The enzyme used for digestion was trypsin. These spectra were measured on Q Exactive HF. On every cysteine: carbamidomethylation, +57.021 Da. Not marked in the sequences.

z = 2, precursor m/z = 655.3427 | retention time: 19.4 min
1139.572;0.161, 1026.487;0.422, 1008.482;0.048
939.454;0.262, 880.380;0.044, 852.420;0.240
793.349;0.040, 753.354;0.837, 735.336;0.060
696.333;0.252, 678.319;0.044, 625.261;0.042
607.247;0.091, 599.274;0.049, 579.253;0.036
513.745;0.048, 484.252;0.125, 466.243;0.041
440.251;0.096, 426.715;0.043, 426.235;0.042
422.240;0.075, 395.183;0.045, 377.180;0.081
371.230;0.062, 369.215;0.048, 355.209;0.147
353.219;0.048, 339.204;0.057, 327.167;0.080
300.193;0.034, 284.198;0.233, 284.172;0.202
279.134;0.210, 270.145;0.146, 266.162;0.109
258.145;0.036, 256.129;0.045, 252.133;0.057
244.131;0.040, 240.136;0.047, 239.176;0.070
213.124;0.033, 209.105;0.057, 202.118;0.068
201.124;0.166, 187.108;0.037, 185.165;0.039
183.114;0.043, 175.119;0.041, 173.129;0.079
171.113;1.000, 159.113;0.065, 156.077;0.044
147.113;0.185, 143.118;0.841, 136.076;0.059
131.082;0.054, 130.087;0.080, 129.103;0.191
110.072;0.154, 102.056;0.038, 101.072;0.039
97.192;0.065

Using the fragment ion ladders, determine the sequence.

The precursor, m/z 655.3427 with charge state 2+, has neutral mass 1308.671 Da.

y series from the C-terminal end, starting value H2O + H+ (19.018):
y1 147.113: +128.095 = K
y2 284.172: +137.059 = H
y3 355.209: +71.037 = A
y4 484.252: +129.043 = E
y5 599.274: +115.022 = tentatively D
y6 696.333: +97.059 = P
y7 753.354: +57.021 = G
y8 852.420: +99.066 = V
y9 939.454: +87.034 = S
y10 1026.487: +87.033 = S
y11 1139.572: +113.085 = L/I
Step from the final y ion to the whole peptide (MH+): 170.11 = perhaps A + V, or G + L/I (order unknown)

b fragments, read from the N-terminus, starting with one proton (1.007):
b2 171.113: +170.106 = perhaps A + V, or G + L/I (order unknown)
b3 284.198: +113.085 = L/I
b4 371.230: +87.032 = S

So far the sequence reads (170.106 Da)LSSVGP(115.022 Da)EAHK, with masses in place of the unread parts. Mass does not tell L from I, so L stands for either.

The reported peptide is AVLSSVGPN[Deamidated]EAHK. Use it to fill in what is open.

- AV: calculated 170.106, observed 170.106
- N[Deamidated]: calculated 115.027, observed 115.022
Whole peptide: calculated 1308.667 Da, measured 1308.671.

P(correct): 0.99
Explained peaks:
  102.06 immonium E
  110.07 immonium H
  129.10 y1-H2O
  130.09 y1-NH3
  143.12 a2
  147.11 y1
  159.11 internal SV-CO
  171.11 b2
  173.13 internal LS-CO
  183.11 internal LS-H2O
  187.11 internal SV
  201.12 internal LS
  209.11 internal AH
  244.13 internal SVG
  266.16 y2-H2O
  284.17 y2
  284.20 b3
  300.19 internal VLS
  353.22 b4-H2O
  355.21 y3
  371.23 b4
  377.18 y7 2+
  426.72 y8 2+
  440.25 b5-H2O
  466.24 y4-H2O
  484.25 y4
  513.75 y10 2+
  599.27 y5
  678.32 y6-H2O
  696.33 y6
  735.34 y7-H2O
  753.35 y7
  852.42 y8
  939.45 y9
  1026.49 y10
  1139.57 y11